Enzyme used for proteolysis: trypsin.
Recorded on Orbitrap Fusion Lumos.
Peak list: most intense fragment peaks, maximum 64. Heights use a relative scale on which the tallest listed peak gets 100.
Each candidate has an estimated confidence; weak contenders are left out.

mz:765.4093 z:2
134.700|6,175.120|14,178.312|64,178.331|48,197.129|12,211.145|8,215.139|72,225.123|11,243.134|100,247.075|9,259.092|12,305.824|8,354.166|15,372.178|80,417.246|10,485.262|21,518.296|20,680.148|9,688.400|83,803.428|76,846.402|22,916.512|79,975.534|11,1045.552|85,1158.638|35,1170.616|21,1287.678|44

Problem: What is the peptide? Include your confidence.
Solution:
1. LEELEIDGLTLER (very strong, 99%)

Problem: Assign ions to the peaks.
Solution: 243.134 = b2; 1045.552 = y9; 688.400 = y6; 372.178 = b3; 916.512 = y8; 803.428 = y7; 215.139 = a2; 1287.678 = y11; 1158.638 = y10; 485.262 = b4; 518.296 = y4; 354.166 = b3-H2O; 175.120 = y1; 259.092 = internal EE; 225.123 = b2-H2O; 417.246 = y3

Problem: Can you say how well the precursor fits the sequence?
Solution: Expected m/z 765.4065; deviation +3.7 ppm.

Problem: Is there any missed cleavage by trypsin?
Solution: None present.

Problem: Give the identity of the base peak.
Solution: The ion at m/z 243.134 is b2, corresponding to the first 2 residues (LE), charge 1+.

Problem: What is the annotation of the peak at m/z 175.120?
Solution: The peak at m/z 175.120 belongs to y1, i.e. the last residue (R), charge 1+.